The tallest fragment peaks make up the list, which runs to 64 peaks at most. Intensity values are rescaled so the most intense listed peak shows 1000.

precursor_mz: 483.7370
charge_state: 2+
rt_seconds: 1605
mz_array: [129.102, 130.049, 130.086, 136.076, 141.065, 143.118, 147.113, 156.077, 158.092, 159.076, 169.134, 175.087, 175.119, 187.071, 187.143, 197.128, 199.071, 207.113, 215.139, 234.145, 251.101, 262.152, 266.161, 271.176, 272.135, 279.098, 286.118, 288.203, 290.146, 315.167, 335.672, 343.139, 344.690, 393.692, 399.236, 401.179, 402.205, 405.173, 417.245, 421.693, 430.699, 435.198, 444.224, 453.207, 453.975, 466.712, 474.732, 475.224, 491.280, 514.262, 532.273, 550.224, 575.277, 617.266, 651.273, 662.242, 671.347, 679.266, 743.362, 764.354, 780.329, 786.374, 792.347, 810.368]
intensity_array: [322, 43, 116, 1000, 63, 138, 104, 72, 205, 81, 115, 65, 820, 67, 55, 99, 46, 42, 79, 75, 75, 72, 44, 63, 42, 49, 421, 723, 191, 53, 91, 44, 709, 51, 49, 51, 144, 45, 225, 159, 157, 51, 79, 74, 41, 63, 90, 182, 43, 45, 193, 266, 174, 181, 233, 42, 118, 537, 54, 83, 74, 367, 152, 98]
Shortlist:
1) YDRDELR (secure)
Mods: none; Elemental formula: C40H63N13O15; Theoretical neutral mass: 965.4567 Da; Precursor mass error: +2.9 ppm; Cleavages seen: 6 of 6; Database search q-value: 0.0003; From protein: Gamma-crystallin B (CRYGB, P07316); Organism: Homo sapiens; Peptide ends: one end was not made by the enzyme
Assignments:
| m/z | ion |
|---|---|
| 175.119 | y1 |
| 288.203 | y2 |
| 417.245 | y3 |
| 532.273 | y4 |
| 344.690 | y5²⁺ |
| 402.205 | y6²⁺ |
| 279.098 | b2 |
| 435.198 | b3 |
| 550.224 | b4 |
| 679.266 | b5 |
| 792.347 | b6 |
| 158.092 | y1-NH3 |
| 271.176 | y2-NH3 |
| 399.236 | y3-H2O |
| 514.262 | y4-H2O |
| 671.347 | y5-NH3 |
| 786.374 | y6-NH3 |
| 393.692 | y6-NH3²⁺ |
| 662.242 | b5-NH3 |
| 251.101 | a2 |
| 651.273 | a5 |
| 764.354 | a6 |
| 474.732 | prec-H2O²⁺ |
| 475.224 | prec-NH3²⁺ |
| 272.135 | internal-DR |
| 401.179 | internal-RDE |
| 136.076 | imm. Y |

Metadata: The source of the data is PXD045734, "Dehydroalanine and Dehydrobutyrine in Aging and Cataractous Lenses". organism=Homo sapiens. Lens regions homogenized and split into water-soluble, urea-soluble and urea-insoluble fractions; reduced, alkylated, trypsin-digested, STAGE-tip cleaned; nanoLC C18 90-min gradient, Q Exactive Plus, data-dependent HCD MS/MS. Sample details: material: lens fiber cells; extract: urea-insoluble fraction; lens region: outer nucleus. The sample was digested using trypsin. Fragmentation type: HCD.